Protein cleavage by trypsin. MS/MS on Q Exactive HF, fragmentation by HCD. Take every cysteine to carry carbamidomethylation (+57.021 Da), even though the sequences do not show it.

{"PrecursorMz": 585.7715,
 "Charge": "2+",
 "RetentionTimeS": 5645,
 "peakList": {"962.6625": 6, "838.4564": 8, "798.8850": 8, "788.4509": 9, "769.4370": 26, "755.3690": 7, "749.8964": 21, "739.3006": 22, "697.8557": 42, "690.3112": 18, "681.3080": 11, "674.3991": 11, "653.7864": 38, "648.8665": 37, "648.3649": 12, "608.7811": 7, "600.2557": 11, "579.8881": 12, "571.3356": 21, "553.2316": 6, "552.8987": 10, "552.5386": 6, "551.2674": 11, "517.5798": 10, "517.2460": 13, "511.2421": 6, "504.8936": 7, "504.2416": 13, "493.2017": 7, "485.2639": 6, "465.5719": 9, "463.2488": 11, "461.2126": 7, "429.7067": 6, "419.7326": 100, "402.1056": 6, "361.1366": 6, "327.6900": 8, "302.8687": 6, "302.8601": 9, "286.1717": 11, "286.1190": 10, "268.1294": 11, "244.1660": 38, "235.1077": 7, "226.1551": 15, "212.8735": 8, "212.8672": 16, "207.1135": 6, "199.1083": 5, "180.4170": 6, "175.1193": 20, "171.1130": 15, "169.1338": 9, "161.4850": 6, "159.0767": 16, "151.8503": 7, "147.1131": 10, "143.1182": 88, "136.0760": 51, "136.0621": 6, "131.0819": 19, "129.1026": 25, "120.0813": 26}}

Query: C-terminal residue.
Arginine (R).

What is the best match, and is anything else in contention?
FSS[+79.9663]PTPLWR, very high

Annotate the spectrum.
y7-H3PO4++	419.7326
y6+	769.4370
F immonium	120.0813
y4+	571.3356
y1+	175.1193
y4++	286.1717
y8-H3PO4++	463.2488
y7-H3PO4+	838.4564
y5-H2O++	327.6900
b2+	235.1077
b3+	402.1056
a2+	207.1135

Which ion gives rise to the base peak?
Assignment for m/z 419.7326: y7-H3PO4++, i.e. the last 7 residues (SPTPLWR), charge 2+ after loss of phosphoric acid.